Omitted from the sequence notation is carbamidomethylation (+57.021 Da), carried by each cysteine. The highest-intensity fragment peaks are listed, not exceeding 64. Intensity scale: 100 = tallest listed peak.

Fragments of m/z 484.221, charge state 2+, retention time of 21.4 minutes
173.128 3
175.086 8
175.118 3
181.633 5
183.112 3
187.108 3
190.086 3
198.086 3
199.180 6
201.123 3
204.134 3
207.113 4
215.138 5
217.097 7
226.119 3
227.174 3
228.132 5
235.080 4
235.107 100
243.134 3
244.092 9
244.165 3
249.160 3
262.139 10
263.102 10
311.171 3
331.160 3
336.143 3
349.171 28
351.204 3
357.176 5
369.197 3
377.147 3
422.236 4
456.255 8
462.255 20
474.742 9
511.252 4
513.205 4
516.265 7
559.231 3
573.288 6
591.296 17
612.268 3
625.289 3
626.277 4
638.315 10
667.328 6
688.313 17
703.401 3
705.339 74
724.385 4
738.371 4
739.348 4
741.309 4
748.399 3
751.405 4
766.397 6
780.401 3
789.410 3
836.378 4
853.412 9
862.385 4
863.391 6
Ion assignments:
173.128	internal-LS-CO
183.112	internal-LS-H2O
201.123	internal-LS
215.138	internal-EL-CO
235.107	a2
243.134	internal-EL
244.092	internal-NE
262.139	y2
263.102	b2
331.160	y3-H2O
349.171	y3
357.176	internal-NEL
377.147	b3
462.255	y4
573.288	y5-H2O
591.296	y5
688.313	y6-NH3
705.339	y6
Candidate sequences:
#1 DFNELSDK	confident
Modifications: none
Molecular formula: C41H62N10O17
Theoretical neutral mass: 966.4294 Da
Cleavages seen: 5 of 7
Protein: Mitochondrial outer membrane protein OM45 (OM45, P16547)
Residues: 181-188
Organism: Saccharomyces cerevisiae
Observed mass: 966.427 Da

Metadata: The analysed material came from Saccharomyces cerevisiae. Sample details: strain: BY4741; material: isolated vacuoles; genotype: vps35 deletion; time: stationary phase. Proteins were subjected to digestion with trypsin. Acquisition: HCD on Orbitrap Eclipse.